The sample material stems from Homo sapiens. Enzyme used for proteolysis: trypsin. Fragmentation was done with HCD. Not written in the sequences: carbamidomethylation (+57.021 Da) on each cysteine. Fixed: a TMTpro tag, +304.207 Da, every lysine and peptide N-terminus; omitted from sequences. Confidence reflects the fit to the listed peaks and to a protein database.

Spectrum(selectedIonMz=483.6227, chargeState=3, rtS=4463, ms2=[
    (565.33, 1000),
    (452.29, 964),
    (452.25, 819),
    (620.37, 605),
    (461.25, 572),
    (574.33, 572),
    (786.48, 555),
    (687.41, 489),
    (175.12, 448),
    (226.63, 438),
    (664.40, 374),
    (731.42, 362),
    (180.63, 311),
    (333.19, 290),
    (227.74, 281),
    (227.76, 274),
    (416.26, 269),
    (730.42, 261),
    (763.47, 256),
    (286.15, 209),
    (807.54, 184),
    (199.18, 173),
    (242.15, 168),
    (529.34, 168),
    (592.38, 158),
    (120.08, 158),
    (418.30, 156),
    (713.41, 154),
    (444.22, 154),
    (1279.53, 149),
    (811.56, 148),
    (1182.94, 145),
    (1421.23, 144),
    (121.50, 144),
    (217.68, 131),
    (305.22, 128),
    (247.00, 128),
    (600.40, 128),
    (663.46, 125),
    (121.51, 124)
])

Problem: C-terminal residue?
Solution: Arginine, written R.

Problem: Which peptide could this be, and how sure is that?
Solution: FPAVNSLIQR 99%

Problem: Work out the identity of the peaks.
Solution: 120.08 = immonium F; 175.12 = y1; 286.15 = y2-17; 416.26 = y3; 452.29 = b1; 529.34 = y4; 592.38 = a3; 620.37 = b3; 730.42 = y6

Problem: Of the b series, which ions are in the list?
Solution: b1 and b3.

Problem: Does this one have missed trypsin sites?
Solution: Zero.